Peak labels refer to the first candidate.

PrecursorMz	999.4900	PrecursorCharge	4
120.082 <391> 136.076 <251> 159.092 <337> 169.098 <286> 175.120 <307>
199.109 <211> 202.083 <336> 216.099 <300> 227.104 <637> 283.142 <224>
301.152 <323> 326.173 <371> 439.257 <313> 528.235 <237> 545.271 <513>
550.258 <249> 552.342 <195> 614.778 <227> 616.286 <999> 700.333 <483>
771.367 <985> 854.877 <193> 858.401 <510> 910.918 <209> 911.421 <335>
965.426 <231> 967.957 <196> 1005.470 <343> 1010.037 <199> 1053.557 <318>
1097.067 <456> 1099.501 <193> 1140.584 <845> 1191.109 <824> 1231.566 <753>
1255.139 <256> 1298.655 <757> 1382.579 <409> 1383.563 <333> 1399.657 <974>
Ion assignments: 175.120 is y1 +R, 1010.037 is y15++, 1053.557 is y16++ +S, 1097.067 is y17++ +S, 1140.584 is y18++ +S, 1191.109 is y19++ +T, 1255.139 is y20++ +Q, 1298.655 is y21++ +S, 202.083 is b2 +NS, 301.152 is b3 +V, 1099.501 is b10, 283.142 is b3-H2O, 120.082 is F immonium, 136.076 is Y immonium, 159.092 is W immonium
Best match: NSVDELNNNVEAVSQTSSSSFQYMYLLKDLWQKR isolated at M+1
Estimated confidence: good, 85%
Modifications: none
Monoisotopic mass: 3992.9214 Da
Bonds covered: 11 of 33
Species: Homo sapiens

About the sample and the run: Organism: Homo sapiens. Experimental condition: material: blood plasma; clinical group: obesity; extract: undepleted plasma digest. The proteins had been digested by trypsin. Spectra were acquired by HCD fragmentation.